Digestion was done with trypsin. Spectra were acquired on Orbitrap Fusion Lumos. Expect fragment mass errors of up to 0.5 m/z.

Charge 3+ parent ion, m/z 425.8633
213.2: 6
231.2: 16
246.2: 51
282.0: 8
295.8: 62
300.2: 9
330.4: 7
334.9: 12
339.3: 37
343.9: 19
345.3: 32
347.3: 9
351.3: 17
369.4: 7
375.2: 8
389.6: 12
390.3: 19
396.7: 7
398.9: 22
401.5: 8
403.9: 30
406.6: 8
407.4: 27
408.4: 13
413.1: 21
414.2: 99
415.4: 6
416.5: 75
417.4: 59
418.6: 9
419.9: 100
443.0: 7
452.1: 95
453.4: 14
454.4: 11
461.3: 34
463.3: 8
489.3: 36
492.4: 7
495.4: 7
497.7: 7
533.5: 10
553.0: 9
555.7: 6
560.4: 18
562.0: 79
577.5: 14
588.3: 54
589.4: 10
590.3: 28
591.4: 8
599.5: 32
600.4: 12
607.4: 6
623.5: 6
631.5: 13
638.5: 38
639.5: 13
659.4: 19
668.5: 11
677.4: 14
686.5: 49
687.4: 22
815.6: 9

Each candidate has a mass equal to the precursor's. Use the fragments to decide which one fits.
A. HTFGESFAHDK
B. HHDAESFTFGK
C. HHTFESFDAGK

The answer is HHDAESFTFGK, option B. The b and y ions that match come to 6 for A, 17 for B and 1 for C.

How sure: 0.99
Ions assigned: 419.9 -> prec-H2O 3+; 295.8 -> b5 2+; 686.5 -> y6; 339.3 -> b6 2+; 461.3 -> b4; 599.5 -> y5; 403.9 -> b7-H2O 2+; 590.3 -> b5; 687.4 -> y6 iso1; 413.1 -> b7 2+; 659.4 -> b6-H2O; 390.3 -> b3; 343.9 -> y6 2+; 351.3 -> y3; 231.2 -> b4 2+; 677.4 -> b6; 600.4 -> y5 iso1; 300.2 -> y5 2+; 815.6 -> y7; 591.4 -> b5 iso1; 463.3 -> b8 2+; 492.4 -> y9-H2O 2+; 330.4 -> b6-H2O 2+